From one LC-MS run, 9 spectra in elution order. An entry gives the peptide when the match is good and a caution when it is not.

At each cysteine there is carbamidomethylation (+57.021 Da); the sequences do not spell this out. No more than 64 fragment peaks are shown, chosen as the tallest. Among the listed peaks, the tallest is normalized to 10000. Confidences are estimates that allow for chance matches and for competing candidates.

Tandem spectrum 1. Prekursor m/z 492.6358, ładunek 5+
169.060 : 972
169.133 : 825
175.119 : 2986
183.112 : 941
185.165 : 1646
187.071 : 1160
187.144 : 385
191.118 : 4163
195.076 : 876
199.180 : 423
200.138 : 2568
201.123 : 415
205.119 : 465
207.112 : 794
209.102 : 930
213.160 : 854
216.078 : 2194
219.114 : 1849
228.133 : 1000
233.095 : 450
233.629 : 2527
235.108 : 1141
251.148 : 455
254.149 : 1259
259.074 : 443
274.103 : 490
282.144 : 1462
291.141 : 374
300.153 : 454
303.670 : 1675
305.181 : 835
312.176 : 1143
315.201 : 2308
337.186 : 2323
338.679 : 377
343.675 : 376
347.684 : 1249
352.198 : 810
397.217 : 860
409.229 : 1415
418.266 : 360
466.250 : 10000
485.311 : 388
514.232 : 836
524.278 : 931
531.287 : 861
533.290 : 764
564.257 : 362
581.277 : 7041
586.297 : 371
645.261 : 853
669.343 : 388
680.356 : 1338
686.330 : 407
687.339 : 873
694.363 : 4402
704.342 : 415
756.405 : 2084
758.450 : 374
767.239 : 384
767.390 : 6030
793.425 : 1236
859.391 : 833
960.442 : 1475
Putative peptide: EGLMTTIHAYTGDQM(+15.99)VLDGPHR as its M+1 isotope
Probability correct: 0.80
Competing matches: EGLM(+15.99)TTIHAYTGDQMVLDGPHR as its M+1 isotope (prob. 0.10)
Taxon: Streptococcus mutans | Precursor neutral mass: 2458.143 Da (M+1 peak)
Peaks accounted for, taking the likeliest candidate: y1 175.119, y2 312.176, y3 409.229, y3^2 205.119, y4 466.250, y4^2 233.629, y5 581.277, y5^2 291.141, y6 694.363, y6^2 347.684, y7 793.425, y7^2 397.217, b2 187.071, b3 300.153, y5-17 564.257, y6-18^2 338.679, b2-18 169.060, b3-18 282.144, b5-18 514.232, int(VL-28) 185.165, int(AY-28) 207.112, int(HA) 209.102, int(VL) 213.160, int(MT) 233.095, int(AY) 235.108, int(IH) 251.148, int(TGD) 274.103, int(TIH) 352.198

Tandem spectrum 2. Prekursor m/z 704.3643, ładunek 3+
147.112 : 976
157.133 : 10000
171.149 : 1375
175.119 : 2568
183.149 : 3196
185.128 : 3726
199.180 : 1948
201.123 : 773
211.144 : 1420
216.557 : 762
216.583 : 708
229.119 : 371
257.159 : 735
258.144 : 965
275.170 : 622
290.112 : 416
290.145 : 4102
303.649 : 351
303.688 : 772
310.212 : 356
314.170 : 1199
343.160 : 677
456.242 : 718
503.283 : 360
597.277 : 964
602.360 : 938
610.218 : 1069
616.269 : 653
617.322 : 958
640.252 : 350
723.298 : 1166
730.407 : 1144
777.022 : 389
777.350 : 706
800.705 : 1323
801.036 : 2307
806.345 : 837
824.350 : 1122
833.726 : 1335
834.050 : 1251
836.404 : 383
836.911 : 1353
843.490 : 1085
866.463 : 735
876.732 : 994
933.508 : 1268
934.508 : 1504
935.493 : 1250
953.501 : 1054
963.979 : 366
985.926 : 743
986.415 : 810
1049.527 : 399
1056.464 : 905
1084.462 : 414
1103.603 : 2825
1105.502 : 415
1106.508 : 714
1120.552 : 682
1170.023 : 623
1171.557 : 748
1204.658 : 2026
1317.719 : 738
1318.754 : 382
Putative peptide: AIDN(+0.98)NQHITPYLLNDIQK
Probability correct: 0.55
Competing matches: AIDNN(+0.98)QHITPYLLNDIQK (prob. 0.25); AIDNNQ(+0.98)HITPYLLNDIQK (prob. 0.20)
Precursor neutral mass: 2110.071 Da
Peaks accounted for, taking the likeliest candidate: y1 147.112, y2 275.170, y4 503.283, y5 617.322, y6 730.407, y7 843.490, y9 1103.603, y10 1204.658, y16^2 963.979, b2 185.128, y2-18 257.159, y2-17 258.144, b6-17 640.252, a2 157.133, int(LND) 343.160, int(LLND) 456.242

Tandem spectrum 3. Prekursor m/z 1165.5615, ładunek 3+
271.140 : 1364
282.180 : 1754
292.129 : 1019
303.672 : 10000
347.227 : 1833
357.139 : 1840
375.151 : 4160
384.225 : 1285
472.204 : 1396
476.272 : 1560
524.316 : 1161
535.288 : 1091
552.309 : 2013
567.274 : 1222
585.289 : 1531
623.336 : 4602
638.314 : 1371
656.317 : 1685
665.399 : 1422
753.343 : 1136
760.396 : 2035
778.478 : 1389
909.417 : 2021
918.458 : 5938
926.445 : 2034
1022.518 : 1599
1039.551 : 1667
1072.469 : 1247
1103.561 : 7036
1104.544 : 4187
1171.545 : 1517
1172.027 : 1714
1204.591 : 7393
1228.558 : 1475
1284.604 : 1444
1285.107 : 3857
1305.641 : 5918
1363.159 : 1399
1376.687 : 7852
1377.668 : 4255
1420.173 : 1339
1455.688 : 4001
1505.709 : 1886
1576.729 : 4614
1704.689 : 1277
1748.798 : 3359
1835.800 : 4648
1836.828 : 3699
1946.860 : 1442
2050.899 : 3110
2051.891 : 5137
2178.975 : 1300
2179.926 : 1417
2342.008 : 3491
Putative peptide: TASDPIANGVIIYQSQ(+0.98)SGDAEATTGQSAHFELSK
Probability correct: 0.45
Competing matches: TASDPIANGVIIYQ(+0.98)SQSGDAEATTGQSAHFELSK (prob. 0.35)
Precursor neutral mass: 3493.663 Da
Peaks accounted for, taking the likeliest candidate: y3 347.227, y4 476.272, y5 623.336, y6 760.396, y8 918.458, y10 1103.561, y11 1204.591, y12 1305.641, y13 1376.687, y14 1505.709, y15 1576.729, y17 1748.798, y20 2051.891, y22^2 1172.027, y23^2 1228.558, y24^2 1285.107, y26^2 1363.159, y27^2 1420.173, y28^2 1455.688, b4 375.151, b5 472.204, b6 585.289, b7 656.317, b10 926.445, b11 1039.551, y19-18 1946.860, b4-18 357.139, b6-18 567.274, b7-18 638.314, b8-17 753.343, b10-17 909.417, b11-17 1022.518, int(NGV) 271.140, int(PIA) 282.180, int(YQ) 292.129, int(NGVI) 384.225, int(PIANGV) 552.309

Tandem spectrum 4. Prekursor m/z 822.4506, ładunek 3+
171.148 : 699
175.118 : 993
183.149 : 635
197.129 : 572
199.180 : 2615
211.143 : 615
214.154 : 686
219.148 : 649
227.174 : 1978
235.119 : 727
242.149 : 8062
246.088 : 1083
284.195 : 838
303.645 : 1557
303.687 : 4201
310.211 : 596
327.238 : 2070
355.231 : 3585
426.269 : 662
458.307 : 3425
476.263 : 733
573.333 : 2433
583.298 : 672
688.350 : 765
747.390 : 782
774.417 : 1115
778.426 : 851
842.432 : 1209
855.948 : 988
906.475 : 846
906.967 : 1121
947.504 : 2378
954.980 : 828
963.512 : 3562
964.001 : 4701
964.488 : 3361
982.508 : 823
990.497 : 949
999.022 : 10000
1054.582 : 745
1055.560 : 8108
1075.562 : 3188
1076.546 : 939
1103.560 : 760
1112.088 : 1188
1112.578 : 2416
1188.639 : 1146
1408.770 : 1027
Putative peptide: AGIILANTYHLWLRPGDDLVAR as its M+1 isotope
Probability correct: 0.99
Modified residues: none | Share of listed intensity explained: 62% | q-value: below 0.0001 | Taxon: Streptococcus mutans | Precursor neutral mass: 2464.330 Da (M+1 peak)
Peaks accounted for: y1 175.118, y4 458.307, y5 573.333, y6 688.350, y8 842.432, y13^2 774.417, y14^2 855.948, y15^2 906.475, y16^2 963.512, y17^2 999.022, y18^2 1055.560, y19^2 1112.088, b3 242.149, b4 355.231, b10 1054.582, y16-17^2 954.980, y17-17^2 990.497, y21-17^2 1188.639, a3 214.154, a4 327.238, int(II-28) 199.180, int(II) 227.174, int(GII) 284.195

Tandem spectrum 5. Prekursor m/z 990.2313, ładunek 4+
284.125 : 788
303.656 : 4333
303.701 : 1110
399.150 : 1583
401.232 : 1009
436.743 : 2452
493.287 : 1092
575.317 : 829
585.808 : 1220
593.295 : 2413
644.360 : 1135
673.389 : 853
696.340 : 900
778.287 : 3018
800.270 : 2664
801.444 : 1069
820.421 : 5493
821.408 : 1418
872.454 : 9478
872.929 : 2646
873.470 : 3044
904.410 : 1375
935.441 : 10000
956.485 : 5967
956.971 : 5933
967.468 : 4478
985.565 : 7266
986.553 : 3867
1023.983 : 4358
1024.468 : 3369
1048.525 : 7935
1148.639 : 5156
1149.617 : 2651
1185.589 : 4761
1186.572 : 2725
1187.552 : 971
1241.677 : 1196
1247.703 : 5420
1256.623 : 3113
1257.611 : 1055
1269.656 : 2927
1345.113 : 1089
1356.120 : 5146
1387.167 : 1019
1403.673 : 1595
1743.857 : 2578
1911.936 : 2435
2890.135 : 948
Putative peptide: KGSVTSIQAIYVPADDYTDPAPATAFAHLDSTTNLER with a sodium ion in place of a proton (+21.982 Da); the site is not settled
Probability correct: 0.40
Precursor neutral mass: 3956.896 Da
Peaks accounted for: y7 820.421, y8 935.441, y9 1048.525, y10 1185.589, y10^2 593.295, y11 1256.623, y12 1403.673, y16 1743.857, y18 1911.936, y18^2 956.485, y25^2 1356.120, y25^3 904.410, b7 673.389, b8 801.444, b8^2 401.232, b9^2 436.743, b10 985.565, b10^2 493.287, b11 1148.639, b12 1247.703, b19^2 1023.983, b27^2 1387.167, int(DPA) 284.125

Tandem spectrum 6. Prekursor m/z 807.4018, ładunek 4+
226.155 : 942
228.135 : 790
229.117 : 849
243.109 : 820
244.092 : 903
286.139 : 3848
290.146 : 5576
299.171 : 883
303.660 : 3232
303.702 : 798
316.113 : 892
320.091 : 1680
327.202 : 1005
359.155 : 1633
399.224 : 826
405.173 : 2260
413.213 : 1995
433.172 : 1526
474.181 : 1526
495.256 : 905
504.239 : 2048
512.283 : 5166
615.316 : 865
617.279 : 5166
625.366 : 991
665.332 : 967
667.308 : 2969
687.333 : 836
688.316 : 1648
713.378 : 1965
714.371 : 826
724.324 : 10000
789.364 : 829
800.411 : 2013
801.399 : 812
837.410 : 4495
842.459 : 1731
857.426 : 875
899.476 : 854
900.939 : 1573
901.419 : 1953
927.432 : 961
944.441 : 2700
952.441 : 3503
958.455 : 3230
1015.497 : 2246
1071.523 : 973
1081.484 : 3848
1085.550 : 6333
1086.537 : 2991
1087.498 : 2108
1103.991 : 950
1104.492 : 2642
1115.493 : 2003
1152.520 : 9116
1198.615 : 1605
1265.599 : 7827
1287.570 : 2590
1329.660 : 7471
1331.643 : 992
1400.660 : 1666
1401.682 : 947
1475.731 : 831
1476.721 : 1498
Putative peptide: no reliable match
Precursor neutral mass: 3225.578 Da

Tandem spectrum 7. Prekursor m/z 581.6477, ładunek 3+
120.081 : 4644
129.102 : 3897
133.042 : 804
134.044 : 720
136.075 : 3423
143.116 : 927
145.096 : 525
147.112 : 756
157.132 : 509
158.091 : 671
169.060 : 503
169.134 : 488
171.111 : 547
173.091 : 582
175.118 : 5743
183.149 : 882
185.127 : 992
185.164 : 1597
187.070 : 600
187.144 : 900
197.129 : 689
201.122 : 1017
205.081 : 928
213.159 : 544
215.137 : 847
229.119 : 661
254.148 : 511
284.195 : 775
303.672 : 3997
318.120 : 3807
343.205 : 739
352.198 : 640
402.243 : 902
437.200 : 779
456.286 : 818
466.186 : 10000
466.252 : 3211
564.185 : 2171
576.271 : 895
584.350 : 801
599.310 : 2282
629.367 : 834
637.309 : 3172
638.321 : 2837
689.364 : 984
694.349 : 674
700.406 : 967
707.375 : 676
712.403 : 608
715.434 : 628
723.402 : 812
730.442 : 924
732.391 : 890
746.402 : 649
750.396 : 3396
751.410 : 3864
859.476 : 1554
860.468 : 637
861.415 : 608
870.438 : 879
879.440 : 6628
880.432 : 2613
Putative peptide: unassigned
Precursor neutral mass: 1741.921 Da

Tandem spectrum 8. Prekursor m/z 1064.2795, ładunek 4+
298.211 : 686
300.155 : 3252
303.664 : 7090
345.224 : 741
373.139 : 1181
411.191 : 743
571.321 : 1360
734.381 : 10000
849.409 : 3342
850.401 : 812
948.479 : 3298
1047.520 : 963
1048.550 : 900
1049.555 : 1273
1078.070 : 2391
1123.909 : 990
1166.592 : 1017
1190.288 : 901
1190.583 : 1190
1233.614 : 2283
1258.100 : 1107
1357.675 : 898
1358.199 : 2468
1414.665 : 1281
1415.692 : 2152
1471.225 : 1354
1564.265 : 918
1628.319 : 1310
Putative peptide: LADEQEAEIEALLDAKEDDLPRPSAQGLGMVVDYPEGLR as its M+1 isotope
Probability correct: 0.55
Precursor neutral mass: 4253.089 Da (M+1 peak)
Peaks accounted for: y3 345.224, y5 571.321, y6 734.381, y7 849.409, y8 948.479, y20^2 1078.070, b3 300.155, b4-18 411.191, b26-18^2 1415.692, int(ALL) 298.211

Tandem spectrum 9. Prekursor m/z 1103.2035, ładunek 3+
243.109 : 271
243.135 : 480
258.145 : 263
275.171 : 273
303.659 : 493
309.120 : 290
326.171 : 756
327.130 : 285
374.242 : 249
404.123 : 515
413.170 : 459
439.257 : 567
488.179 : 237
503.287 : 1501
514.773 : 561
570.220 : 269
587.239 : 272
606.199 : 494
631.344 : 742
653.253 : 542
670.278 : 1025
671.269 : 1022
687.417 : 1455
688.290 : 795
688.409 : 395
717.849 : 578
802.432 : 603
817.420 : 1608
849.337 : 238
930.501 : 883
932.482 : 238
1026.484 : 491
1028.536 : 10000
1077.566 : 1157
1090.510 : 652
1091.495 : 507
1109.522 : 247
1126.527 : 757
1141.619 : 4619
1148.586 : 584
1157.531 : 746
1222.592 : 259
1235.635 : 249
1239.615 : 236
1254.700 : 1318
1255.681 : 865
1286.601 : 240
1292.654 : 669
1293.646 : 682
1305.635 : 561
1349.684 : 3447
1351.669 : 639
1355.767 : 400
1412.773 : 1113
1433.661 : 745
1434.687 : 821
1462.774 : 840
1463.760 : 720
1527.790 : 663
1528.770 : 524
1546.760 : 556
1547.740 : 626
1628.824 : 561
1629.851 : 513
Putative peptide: ESQNQTPLDIIACENMIGGSAFLWQEVQK as its M+1 isotope
Probability correct: 0.95
Modified residues: only the fixed ones | Share of listed intensity explained: 37% | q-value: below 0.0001 | Taxon: Streptococcus mutans | Precursor neutral mass: 3306.589 Da (M+1 peak)
Peaks accounted for: y2 275.171, y3 374.242, y4 503.287, y5 631.344, y6 817.420, y7 930.501, y8 1077.566, y10 1235.635, y11 1292.654, y12 1349.684, y13 1462.774, b5 587.239, b6 688.290, b10 1126.527, b11 1239.615, y2-17 258.145, y4-18^2 243.135, y24-18^2 1351.669, b3-18 327.130, b5-17 570.220, b6-18 670.278, b6-17 671.269, b10-17 1109.522, b11-17 1222.592, b12-17 1293.646, int(PLD) 326.171, int(CEN) 404.123, int(PLDI) 439.257

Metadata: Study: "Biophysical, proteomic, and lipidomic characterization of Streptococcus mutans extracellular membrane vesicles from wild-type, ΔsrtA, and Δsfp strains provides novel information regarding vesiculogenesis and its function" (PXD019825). organism=Streptococcus mutans serotype C. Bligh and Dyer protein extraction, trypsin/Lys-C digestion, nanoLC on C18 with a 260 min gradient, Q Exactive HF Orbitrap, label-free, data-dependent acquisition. Sample details: material: cytoplasmic membrane; medium: Terleckyj defined medium; genotype: wild type. Proteolysis was carried out with trypsin. Source instrument: Q Exactive HF.